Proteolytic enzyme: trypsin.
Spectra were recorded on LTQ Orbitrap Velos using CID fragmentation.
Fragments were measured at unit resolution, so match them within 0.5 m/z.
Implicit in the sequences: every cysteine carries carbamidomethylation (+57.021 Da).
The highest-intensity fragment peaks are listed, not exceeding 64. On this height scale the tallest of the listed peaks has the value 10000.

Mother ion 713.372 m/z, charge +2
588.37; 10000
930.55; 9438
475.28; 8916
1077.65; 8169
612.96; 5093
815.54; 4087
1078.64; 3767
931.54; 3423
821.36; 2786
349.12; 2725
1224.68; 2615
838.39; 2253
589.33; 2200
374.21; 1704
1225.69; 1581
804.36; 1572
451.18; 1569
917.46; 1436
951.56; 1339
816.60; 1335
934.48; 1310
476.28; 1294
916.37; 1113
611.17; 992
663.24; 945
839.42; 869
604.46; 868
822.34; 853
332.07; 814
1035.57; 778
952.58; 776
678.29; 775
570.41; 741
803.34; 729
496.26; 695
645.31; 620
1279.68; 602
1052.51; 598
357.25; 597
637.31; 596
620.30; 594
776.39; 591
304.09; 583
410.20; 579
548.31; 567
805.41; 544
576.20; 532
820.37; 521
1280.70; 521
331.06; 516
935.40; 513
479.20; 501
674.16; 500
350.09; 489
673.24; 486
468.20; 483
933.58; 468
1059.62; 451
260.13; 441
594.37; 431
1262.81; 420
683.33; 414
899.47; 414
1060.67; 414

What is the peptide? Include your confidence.
SNFFDNILTNLK
Reliability: 99%

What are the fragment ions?
260.13 = y2, 331.06 = b3-H2O, 332.07 = b3-NH3, 349.12 = b3, 350.09 = b3 iso1, 357.25 = y3-NH3, 374.21 = y3, 468.20 = a4, 475.28 = y4, 476.28 = y4 iso1, 479.20 = b4-NH3, 496.26 = b4, 570.41 = y5-H2O, 588.37 = y5, 589.33 = y5 iso1, 594.37 = b5-NH3, 611.17 = b5, 612.96 = y10^2, 815.54 = y7, 816.60 = y7 iso1, 820.37 = b7-H2O, 821.36 = b7-NH3, 822.34 = b7-NH3 iso1, 838.39 = b7, 839.42 = b7 iso1, 930.55 = y8, 931.54 = y8 iso1, 933.58 = b8-H2O, 934.48 = b8-NH3, 935.40 = b8-NH3 iso1, 951.56 = b8, 952.58 = b8 iso1, 1035.57 = b9-NH3, 1052.51 = b9, 1059.62 = y9-H2O, 1077.65 = y9, 1078.64 = y9 iso1, 1224.68 = y10, 1225.69 = y10 iso1, 1279.68 = b11, 1280.70 = b11 iso1

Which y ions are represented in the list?
y2, y3, y4, y5, y7, y8, y9 and y10.

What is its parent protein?
Uncharacterized protein (mhp539, Q600B7, Mesomycoplasma hyopneumoniae), residues 1690 to 1701.

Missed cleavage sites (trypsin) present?
Zero missed sites.